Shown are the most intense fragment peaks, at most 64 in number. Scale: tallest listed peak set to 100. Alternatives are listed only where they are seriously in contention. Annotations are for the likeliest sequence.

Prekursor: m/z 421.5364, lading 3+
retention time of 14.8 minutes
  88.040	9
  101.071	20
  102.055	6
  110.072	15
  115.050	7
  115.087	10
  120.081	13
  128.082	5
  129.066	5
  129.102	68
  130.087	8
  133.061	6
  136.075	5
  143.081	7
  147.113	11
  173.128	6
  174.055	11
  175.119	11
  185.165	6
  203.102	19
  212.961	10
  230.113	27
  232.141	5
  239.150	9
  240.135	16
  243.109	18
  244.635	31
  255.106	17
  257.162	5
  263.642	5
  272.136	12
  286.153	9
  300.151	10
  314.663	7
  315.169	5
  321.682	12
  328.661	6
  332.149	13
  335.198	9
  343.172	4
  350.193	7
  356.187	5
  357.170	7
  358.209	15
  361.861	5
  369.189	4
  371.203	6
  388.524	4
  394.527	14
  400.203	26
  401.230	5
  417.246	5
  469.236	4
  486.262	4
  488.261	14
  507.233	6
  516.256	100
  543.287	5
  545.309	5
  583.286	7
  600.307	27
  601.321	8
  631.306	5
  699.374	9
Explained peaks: y1 133.061, y2 230.113, y3 358.209, y4 486.262, y5 543.287, y6 600.307, b2 272.136, b3 369.189, b4 516.256, b5²⁺ 332.149, y1-H2O 115.050, y4-NH3 469.236, y6-NH3 583.286, b2-NH3 255.106, a1 88.040, a4 488.261, parent-CH4SO³⁺ 400.203, int GGQ 243.109, int GGQK 371.203, int RPF 401.230, Imm-Q 101.071, Imm-F 120.081
Matches:
1. DRPFM(+15.99)GGQKPN (99%)
Formula: C53H83N17O17S | Mass error: +0.0 ppm | Cleavages seen: 9 of 10 | Protein: Prostaglandin E synthase 2 (PTGES2, Q66LN0) | Residues: 318-328 | Organism: Bos taurus | Cleavage: one end was not made by the enzyme

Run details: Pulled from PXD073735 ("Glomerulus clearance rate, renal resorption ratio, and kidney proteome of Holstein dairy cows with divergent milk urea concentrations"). Material from Bos taurus was analysed. Recorded for this sample: strain: German Holstein; material: kidney cortex and medulla; medium: total mixed ration, 15% crude protein. Digest: trypsin. Spectra from Q Exactive HF.